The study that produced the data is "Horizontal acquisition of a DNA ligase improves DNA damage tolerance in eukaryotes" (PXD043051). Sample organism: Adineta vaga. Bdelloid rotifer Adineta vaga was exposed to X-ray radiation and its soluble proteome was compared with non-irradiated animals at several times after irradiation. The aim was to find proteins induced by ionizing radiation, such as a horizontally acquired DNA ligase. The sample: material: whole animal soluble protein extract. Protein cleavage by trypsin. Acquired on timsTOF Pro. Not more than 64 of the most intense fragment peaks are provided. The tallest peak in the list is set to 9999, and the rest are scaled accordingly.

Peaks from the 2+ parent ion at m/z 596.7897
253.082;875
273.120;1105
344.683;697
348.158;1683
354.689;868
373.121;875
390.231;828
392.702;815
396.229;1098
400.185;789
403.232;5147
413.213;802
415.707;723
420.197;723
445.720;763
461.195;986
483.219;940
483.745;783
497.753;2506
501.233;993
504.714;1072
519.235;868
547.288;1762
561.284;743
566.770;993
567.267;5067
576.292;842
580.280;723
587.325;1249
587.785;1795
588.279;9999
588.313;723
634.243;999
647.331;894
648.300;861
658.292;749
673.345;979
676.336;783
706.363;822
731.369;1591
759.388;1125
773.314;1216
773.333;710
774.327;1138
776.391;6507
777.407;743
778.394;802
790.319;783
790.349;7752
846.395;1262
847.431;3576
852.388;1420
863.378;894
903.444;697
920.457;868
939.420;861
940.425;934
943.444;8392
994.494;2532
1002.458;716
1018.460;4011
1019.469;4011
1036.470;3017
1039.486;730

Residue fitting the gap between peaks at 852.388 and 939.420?
Difference 87.032, in line with serine (S) (residue mass 87.032).

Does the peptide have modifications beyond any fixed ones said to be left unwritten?
No.

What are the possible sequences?
RPSYGNDLDR, 0.99

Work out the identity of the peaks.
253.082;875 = n/a
273.120;1105 = y2-NH3
344.683;697 = n/a
348.158;1683 = internal PSY
354.689;868 = n/a
373.121;875 = n/a
390.231;828 = n/a
392.702;815 = n/a
396.229;1098 = n/a
400.185;789 = internal GNDL
403.232;5147 = y3
413.213;802 = n/a
415.707;723 = n/a
420.197;723 = n/a
445.720;763 = n/a
461.195;986 = n/a
483.219;940 = n/a
483.745;783 = n/a
497.753;2506 = n/a
501.233;993 = y4-NH3
504.714;1072 = n/a
519.235;868 = n/a
547.288;1762 = n/a
561.284;743 = b5
566.770;993 = n/a
567.267;5067 = n/a
576.292;842 = n/a
580.280;723 = n/a
587.325;1249 = n/a
587.785;1795 = precursor-H2O²⁺
588.279;9999 = precursor-NH3²⁺
588.313;723 = n/a
634.243;999 = n/a
647.331;894 = n/a
648.300;861 = n/a
658.292;749 = b6-NH3
673.345;979 = n/a
676.336;783 = n/a
706.363;822 = n/a
731.369;1591 = n/a
759.388;1125 = n/a
773.314;1216 = b7-NH3
773.333;710 = n/a
774.327;1138 = n/a
776.391;6507 = n/a
777.407;743 = n/a
778.394;802 = n/a
790.319;783 = n/a
790.349;7752 = b7
846.395;1262 = n/a
847.431;3576 = n/a
852.388;1420 = y7
863.378;894 = n/a
903.444;697 = b8
920.457;868 = n/a
939.420;861 = y8
940.425;934 = y8 M+1
943.444;8392 = n/a
994.494;2532 = n/a
1002.458;716 = n/a
1018.460;4011 = b9
1019.469;4011 = b9 M+1
1036.470;3017 = y9
1039.486;730 = n/a

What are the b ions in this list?
b5, b7, b8 and b9.

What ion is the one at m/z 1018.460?
Identity of m/z 1018.460: b9 - the first 9 residues (RPSYGNDLD), charge 1+.

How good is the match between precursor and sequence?
The calculated value is m/z 596.7889, and the resulting error is +1.3 ppm.

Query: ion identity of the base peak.
m/z 588.279: precursor-NH3²⁺, the whole peptide after loss of ammonia.